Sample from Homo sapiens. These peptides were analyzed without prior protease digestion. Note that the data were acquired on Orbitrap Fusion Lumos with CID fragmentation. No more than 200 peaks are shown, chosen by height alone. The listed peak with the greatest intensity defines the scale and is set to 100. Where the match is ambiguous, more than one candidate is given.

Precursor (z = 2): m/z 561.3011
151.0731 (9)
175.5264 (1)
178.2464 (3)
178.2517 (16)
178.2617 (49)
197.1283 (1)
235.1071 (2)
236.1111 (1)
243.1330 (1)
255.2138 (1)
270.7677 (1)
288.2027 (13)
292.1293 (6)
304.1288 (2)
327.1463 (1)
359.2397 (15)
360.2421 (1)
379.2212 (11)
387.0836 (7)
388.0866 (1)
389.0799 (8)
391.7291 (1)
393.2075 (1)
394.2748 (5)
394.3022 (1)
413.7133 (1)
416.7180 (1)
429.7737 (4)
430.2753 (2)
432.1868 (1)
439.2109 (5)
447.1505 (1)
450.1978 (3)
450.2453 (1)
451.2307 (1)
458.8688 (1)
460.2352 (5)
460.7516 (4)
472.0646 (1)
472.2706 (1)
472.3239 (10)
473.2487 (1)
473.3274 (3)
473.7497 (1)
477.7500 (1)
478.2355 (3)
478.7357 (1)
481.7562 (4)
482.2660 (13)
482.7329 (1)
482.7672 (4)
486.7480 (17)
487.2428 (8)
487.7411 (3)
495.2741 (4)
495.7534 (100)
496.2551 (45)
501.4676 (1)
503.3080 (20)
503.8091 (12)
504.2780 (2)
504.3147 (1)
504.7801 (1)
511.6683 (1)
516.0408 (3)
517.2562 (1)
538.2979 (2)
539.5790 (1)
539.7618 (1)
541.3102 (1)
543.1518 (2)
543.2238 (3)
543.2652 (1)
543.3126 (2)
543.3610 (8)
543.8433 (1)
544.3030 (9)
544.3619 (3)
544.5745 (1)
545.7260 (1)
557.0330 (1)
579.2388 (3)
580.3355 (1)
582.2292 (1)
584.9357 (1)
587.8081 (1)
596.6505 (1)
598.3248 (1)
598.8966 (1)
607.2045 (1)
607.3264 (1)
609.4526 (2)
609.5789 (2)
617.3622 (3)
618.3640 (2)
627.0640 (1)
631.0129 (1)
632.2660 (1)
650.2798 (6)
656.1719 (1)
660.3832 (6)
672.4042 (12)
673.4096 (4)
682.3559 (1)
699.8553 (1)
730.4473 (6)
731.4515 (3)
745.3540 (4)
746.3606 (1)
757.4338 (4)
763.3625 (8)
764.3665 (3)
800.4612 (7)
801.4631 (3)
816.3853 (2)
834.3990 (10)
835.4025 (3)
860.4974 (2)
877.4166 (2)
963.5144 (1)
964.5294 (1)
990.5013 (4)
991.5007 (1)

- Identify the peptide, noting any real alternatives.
  ASYQEALARL
ID confidence: firm

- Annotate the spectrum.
  b9^2 at 495.7534, b9^2 iso1 at 496.2551, b9-H2O^2 at 486.7480, y3 at 359.2397, y2 at 288.2027, y8^2 at 482.2660, y6 at 672.4042, b8 at 834.3990, y4 at 472.3239, b7 at 763.3625, y5 at 543.3610, b9-NH3^2 at 487.2428, y7 at 800.4612, b6 at 650.2798, internal-YQ at 292.1293, b9 at 990.5013, b7-H2O at 745.3540, y8^2 iso1 at 482.7672, y6 iso1 at 673.4096, b7 iso1 at 764.3665, b9-NH3^2 iso1 at 487.7411, b4 at 450.1978, y5 iso1 at 544.3619, b5 at 579.2388, y7 iso1 at 801.4631, y4 iso1 at 473.3274, b8 iso1 at 835.4025, b3-H2O at 304.1288, b8-H2O at 816.3853, y7-H2O^2 at 391.7291, b6-H2O at 632.2660, b9 iso1 at 991.5007, b4-H2O at 432.1868, y8-NH3^2 at 473.7497, b7-H2O iso1 at 746.3606, y3 iso1 at 360.2421

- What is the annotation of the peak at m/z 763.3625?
  The signal at m/z 763.3625 is annotated b7: the first 7 residues (ASYQEAL), charge 1+.